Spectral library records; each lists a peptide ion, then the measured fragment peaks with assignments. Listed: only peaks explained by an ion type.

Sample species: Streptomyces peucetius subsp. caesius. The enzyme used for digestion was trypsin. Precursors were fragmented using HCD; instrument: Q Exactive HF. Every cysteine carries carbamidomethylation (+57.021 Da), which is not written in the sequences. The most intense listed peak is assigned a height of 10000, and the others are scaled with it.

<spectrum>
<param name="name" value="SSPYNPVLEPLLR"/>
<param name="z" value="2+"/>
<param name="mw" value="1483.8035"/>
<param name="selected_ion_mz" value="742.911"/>
<mz>112.0871 136.0761 147.0767 167.0815 169.1338 175.1194 183.1492 185.0919 197.1286 211.1447 215.1393 233.1283 243.1351 254.1138 261.1234 272.1228 278.1135 311.1719 330.1458 348.1553 375.1658 468.7963 481.3153 498.3401 627.3860 655.8759 740.4664 839.5391 936.5887 1050.6305 1213.6816</mz>
<intensity>168 1328 231 225 587 1359 211 248 587 337 403 3396 168 591 2399 246 451 191 194 270 3459 396 497 2810 1142 316 1722 917 10000 2394 544</intensity>
<assignment>"Imm-R-NH3" "Imm-Y" "a2" "SP-H2O internal" "PV-CO internal" "y1" "PL-CO internal" "SP internal" "PV internal" "PL internal" "LE-CO internal" "PY-CO internal" "LE internal" "b3-H2O" "PY internal" "b3" "YN internal" "NPV internal" "SPY-H2O internal" "SPY internal" "PYN internal" "y8^2" "y4-NH3" "y4" "y5" "y11^2" "y6" "y7" "y8" "y9" "y10"</assignment>
</spectrum>
How sure: confident, 99%